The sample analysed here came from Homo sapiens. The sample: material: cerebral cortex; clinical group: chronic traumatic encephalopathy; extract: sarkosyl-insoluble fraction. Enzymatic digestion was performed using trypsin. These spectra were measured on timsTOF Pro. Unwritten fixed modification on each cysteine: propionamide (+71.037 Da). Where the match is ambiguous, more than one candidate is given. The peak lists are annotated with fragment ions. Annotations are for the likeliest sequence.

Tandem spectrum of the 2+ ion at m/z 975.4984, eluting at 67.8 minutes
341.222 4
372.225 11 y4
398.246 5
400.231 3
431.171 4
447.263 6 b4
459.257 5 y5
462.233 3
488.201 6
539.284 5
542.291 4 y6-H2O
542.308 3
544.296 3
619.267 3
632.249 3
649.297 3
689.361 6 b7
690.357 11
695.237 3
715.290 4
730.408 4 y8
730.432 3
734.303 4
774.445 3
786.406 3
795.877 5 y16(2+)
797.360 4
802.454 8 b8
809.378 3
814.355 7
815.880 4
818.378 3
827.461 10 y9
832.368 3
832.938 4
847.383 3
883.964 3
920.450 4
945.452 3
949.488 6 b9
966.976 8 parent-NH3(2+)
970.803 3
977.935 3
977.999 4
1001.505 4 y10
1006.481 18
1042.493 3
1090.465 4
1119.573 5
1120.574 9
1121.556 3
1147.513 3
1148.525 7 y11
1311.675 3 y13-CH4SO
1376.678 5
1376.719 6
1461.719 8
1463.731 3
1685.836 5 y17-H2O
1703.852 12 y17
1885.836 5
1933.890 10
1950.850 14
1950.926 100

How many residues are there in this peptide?
The peptide has 19 residues.

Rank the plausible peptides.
{"FVLSGANIM(ox)CPGLTSPGAK": "99%"}

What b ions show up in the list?
b4, b7, b8 and b9.

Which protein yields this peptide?
Malignant T-cell-amplified sequence 1 (MCTS1, Q9ULC4), residues 104 to 122 (not unique: other genes encoding it, 1).

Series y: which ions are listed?
y4, y5, y8, y9, y10, y11, y16 and y17.

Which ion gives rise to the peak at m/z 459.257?
Identity of m/z 459.257: y5 - the last 5 residues (SPGAK), charge 1+.